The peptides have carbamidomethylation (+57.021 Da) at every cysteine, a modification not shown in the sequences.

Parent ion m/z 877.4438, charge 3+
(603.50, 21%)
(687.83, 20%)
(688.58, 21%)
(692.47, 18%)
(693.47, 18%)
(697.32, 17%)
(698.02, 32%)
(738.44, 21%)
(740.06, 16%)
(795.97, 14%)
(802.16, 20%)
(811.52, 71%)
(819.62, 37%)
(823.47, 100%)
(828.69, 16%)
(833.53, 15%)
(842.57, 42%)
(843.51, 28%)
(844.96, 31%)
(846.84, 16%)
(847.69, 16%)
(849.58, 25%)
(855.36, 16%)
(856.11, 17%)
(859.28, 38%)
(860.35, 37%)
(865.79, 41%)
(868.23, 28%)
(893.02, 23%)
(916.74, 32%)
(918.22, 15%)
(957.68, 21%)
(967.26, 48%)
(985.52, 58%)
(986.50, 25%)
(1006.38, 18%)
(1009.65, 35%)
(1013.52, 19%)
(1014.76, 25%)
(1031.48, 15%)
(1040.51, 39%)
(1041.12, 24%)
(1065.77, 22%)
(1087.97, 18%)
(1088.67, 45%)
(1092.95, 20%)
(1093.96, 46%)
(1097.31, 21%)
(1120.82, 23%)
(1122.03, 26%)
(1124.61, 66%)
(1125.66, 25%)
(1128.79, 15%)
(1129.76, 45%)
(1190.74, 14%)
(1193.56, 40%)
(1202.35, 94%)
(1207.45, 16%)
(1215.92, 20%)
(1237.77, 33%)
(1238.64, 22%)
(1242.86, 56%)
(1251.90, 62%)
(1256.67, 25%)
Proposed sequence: KVCYFTAN[Deamidated]GITHIDYKDTELLK
How sure: confident, 98%
Mods: deamidation on N8; Molecular formula: C119H184N28O37S; Calculated monoisotopic mass: 2629.3098 Da; Cleavages seen: 16 of 21; Species: Staphylococcus aureus; Precursor neutral mass: 2629.310 Da; Order not fixed by the main ion series: A7-N8, G9-I10, K16-D17, T18-E19
Identified fragments:
(603.50, 21%) y5
(687.83, 20%) y11++
(688.58, 21%) unknown
(692.47, 18%) unknown
(693.47, 18%) unknown
(697.32, 17%) b12++
(698.02, 32%) unknown
(738.44, 21%) y12++
(740.06, 16%) unknown
(795.97, 14%) unknown
(802.16, 20%) unknown
(811.52, 71%) b14++
(819.62, 37%) unknown
(823.47, 100%) y14++
(828.69, 16%) unknown
(833.53, 15%) unknown
(842.57, 42%) unknown
(843.51, 28%) unknown
(844.96, 31%) unknown
(846.84, 16%) unknown
(847.69, 16%) unknown
(849.58, 25%) unknown
(855.36, 16%) unknown
(856.11, 17%) unknown
(859.28, 38%) unknown
(860.35, 37%) unknown
(865.79, 41%) unknown
(868.23, 28%) unknown
(893.02, 23%) b15++
(916.74, 32%) y16++
(918.22, 15%) unknown
(957.68, 21%) unknown
(967.26, 48%) y17++
(985.52, 58%) b8
(986.50, 25%) b8 M+1
(1006.38, 18%) unknown
(1009.65, 35%) y8
(1013.52, 19%) unknown
(1014.76, 25%) b17++
(1031.48, 15%) unknown
(1040.51, 39%) y18++
(1041.12, 24%) unknown
(1065.77, 22%) unknown
(1087.97, 18%) unknown
(1088.67, 45%) unknown
(1092.95, 20%) unknown
(1093.96, 46%) unknown
(1097.31, 21%) unknown
(1120.82, 23%) unknown
(1122.03, 26%) y19++
(1124.61, 66%) y9
(1125.66, 25%) y9 M+1
(1128.79, 15%) unknown
(1129.76, 45%) b19++
(1190.74, 14%) unknown
(1193.56, 40%) unknown
(1202.35, 94%) y20++
(1207.45, 16%) unknown
(1215.92, 20%) unknown
(1237.77, 33%) y10
(1238.64, 22%) y10 M+1
(1242.86, 56%) b21++
(1251.90, 62%) y21++
(1256.67, 25%) b11

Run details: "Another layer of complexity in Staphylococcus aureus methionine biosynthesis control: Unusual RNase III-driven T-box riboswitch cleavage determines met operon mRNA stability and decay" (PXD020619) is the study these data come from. Organism: Staphylococcus aureus subsp. aureus str. Newman. Conditions of this sample: strain: Newman; material: cells; medium: chemically defined medium without methionine; treatment: methionine addition after methionine deprivation; dose: 10 mM methionine; time: 240 min after methionine addition; method: Orbitrap Elite, label-free. Proteolysis: trypsin. Fragmentation used: CID. Low-resolution MS/MS; allow 0.5 m/z on fragment masses.